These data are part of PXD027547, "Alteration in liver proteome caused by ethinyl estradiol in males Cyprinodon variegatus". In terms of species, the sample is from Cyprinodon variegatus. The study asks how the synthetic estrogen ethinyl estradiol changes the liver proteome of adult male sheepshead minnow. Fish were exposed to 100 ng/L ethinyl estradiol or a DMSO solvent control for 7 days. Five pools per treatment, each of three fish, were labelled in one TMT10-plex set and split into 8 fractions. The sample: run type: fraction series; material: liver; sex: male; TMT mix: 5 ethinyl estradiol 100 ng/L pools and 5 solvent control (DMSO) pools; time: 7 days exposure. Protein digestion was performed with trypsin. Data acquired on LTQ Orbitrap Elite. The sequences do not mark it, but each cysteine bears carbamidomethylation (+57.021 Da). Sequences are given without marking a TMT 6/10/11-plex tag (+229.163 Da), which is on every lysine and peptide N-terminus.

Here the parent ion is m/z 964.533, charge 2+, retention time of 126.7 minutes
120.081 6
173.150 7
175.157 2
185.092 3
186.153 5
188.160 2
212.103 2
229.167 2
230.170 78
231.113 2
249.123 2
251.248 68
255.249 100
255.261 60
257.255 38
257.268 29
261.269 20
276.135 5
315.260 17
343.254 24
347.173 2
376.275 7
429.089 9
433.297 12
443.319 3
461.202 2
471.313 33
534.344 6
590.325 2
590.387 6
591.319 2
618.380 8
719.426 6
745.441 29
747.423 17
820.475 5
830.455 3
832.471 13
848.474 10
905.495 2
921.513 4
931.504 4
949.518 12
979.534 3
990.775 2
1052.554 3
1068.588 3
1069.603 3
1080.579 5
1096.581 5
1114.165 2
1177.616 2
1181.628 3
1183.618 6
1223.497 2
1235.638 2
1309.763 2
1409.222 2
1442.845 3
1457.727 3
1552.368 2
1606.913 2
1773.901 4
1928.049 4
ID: LQFETTFSPNTGK
Conf.: 99%
Formula: C82[13C]8H140N18[15N]2O26
Monoisotopic mass: 1927.0457 Da
Matched intensity: 45%
From protein: Non-selective voltage-gated ion channel VDAC2 (A0A3Q2G6M1)
Residues: 97-109
Organism: Cyprinodon variegatus
Residues whose order the peaks leave open: P9-N10
What each peak is: 230.170 intact tag, 471.313 b2, 745.441 y5, 343.254 b1, 747.423 b4, 315.260 a1, 832.471 y6, 433.297 y2, 949.518 b6, 848.474 b5, 618.380 b3, 376.275 y1, 1183.618 b8, 534.344 y3, 120.081 Imm-F, 590.387 a3, 719.426 a4, 1080.579 y8, 1096.581 b7, 820.475 a5, 1928.049 precursor, 931.504 b6-H2O, 979.534 y7, 1068.588 a7, 443.319 a2, 1181.628 y9, 830.455 b5-H2O, 591.319 y9(2+)